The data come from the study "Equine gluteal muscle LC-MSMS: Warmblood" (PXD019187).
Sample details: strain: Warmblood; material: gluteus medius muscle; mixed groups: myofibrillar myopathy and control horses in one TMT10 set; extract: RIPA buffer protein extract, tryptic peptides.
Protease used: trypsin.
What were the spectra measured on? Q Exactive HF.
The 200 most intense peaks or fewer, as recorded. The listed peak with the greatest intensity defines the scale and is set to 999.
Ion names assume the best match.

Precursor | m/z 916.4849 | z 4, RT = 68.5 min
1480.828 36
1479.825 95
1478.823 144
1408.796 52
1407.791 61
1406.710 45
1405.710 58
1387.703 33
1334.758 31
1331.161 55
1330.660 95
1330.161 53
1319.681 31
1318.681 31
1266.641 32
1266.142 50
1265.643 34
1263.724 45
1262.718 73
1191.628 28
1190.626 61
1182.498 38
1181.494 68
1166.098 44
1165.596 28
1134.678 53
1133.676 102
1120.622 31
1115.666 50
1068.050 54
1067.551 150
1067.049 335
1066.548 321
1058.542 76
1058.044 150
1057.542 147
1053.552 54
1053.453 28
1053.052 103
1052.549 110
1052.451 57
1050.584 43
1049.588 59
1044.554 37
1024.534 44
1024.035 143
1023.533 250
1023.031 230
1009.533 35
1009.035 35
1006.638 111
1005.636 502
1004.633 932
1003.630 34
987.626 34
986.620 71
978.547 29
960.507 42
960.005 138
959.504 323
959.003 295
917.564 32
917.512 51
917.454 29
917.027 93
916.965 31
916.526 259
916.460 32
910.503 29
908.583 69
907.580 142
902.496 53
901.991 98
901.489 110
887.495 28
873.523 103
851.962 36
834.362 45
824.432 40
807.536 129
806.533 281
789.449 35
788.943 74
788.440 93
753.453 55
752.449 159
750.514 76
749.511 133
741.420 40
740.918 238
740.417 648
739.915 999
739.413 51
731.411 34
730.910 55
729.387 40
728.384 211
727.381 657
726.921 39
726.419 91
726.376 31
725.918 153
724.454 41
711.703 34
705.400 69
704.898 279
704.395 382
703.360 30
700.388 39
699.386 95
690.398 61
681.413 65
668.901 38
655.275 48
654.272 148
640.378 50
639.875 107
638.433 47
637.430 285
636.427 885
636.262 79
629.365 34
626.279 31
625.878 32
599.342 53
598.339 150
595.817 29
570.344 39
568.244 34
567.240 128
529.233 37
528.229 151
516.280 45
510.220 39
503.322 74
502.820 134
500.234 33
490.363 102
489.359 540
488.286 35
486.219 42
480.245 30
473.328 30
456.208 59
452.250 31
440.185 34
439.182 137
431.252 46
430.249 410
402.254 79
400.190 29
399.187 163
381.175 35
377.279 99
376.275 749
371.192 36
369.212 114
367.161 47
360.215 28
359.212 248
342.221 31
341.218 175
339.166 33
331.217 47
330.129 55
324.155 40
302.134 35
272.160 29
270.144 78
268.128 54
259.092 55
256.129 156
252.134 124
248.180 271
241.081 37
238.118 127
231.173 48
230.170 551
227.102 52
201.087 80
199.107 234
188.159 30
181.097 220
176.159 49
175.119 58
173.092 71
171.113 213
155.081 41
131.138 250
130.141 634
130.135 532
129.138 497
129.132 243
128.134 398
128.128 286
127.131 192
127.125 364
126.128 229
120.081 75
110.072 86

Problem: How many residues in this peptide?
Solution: Peptide length = 28 residues.

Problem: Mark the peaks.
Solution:
376.28  y1 +K(+229.16)
489.36  y2 +L
636.43  y3 +F
749.51  y4 +I
806.53  y5 +G
907.58  y6 +T
1004.63  y7 +P
502.82  y7^2
1133.68  y8 +E
1262.72  y9 +E
359.21  b1 +(+229.16)-E
430.25  b2 +A
598.34  b4 +PA
727.38  b5 +E
824.43  b6 +P
639.88  b8^2 +PK(+229.16)
1407.79  b9 +E
704.40  b9^2
1478.82  b10 +A
739.92  b10^2
788.44  b11^2 +P
901.49  b13^2 +PE
959.00  b14^2 +D
1023.03  b15^2 +Q
1066.55  b16^2 +S
1165.60  b18^2 +PT
1265.64  b20^2 +AE
1330.16  b21^2 +E
986.62  y7-H2O
1115.67  y8-H2O
730.91  b10-H2O^2
1057.54  b16-H2O^2
331.22  a1
402.25  a2
570.34  a4
699.39  a5
155.08  internal TA-H2O
171.11  internal GI
173.09  internal TA
181.10  internal PT-H2O
199.11  internal PT
201.09  internal AE
227.10  internal EP
238.12  internal PTG-H2O
241.08  internal EE-H2O
252.13  internal PTA-H2O
256.13  internal PTG
259.09  internal EE
270.14  internal PTA
272.16  internal TGI
302.13  internal TAE
324.16  internal EPP
330.13  internal AEE
369.21  internal PTGI
399.19  internal PTAE
439.18  internal PPED
516.28  internal PTGIF
528.23  internal PTAEE
567.24  internal PPEDQ
629.37  internal PTGIFL
654.27  internal PPEDQS
681.41  internal EPPK(+229.16)
752.45  internal PPK(+229.16)EA
120.08  imm F
230.17  whole tag
126.13  tag reporter
127.13  tag reporter
127.13  tag reporter
128.13  tag reporter
128.13  tag reporter
129.13  tag reporter
129.14  tag reporter
130.14  tag reporter
130.14  tag reporter
131.14  tag reporter
231.17  whole tag isotope
360.22  b1 isotope
377.28  y1 isotope
400.19  internal PTAE isotope
431.25  b2 isotope
440.19  internal PPED isotope
490.36  y2 isotope
503.32  y7^2 isotope
529.23  internal PTAEE isotope
568.24  internal PPEDQ isotope
599.34  b4 isotope
637.43  y3 isotope
638.43  y3 2nd isotope
640.38  b8^2 isotope
655.28  internal PPEDQS isotope
700.39  a5 isotope
704.90  b9^2 isotope
705.40  b9^2 2nd isotope
728.38  b5 isotope
729.39  b5 2nd isotope
731.41  b10-H2O^2 isotope
740.42  b10^2 isotope
740.92  b10^2 2nd isotope
741.42  b10^2 3rd isotope
750.51  y4 isotope
753.45  internal PPK(+229.16)EA isotope
788.94  b11^2 isotope
789.45  b11^2 2nd isotope
807.54  y5 isotope
901.99  b13^2 isotope
902.50  b13^2 2nd isotope
908.58  y6 isotope
959.50  b14^2 isotope
960.01  b14^2 2nd isotope
960.51  b14^2 3rd isotope
987.63  y7-H2O isotope
1005.64  y7 isotope
1006.64  y7 2nd isotope
1023.53  b15^2 isotope
1024.04  b15^2 2nd isotope
1024.53  b15^2 3rd isotope
1058.04  b16-H2O^2 isotope
1058.54  b16-H2O^2 2nd isotope
1067.05  b16^2 isotope
1067.55  b16^2 2nd isotope
1068.05  b16^2 3rd isotope
1134.68  y8 isotope
1166.10  b18^2 isotope
1263.72  y9 isotope
1266.14  b20^2 isotope
1266.64  b20^2 2nd isotope
1330.66  b21^2 isotope
1331.16  b21^2 2nd isotope
1408.80  b9 isotope
1479.83  b10 isotope
1480.83  b10 2nd isotope

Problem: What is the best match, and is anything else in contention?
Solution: (+229.16)-EAPAEPPK(+229.16)EAPPEDQSPTAEEPTGIFLK(+229.16) (0.99)

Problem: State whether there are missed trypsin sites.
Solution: Missed cleavage count: 1; located after K8.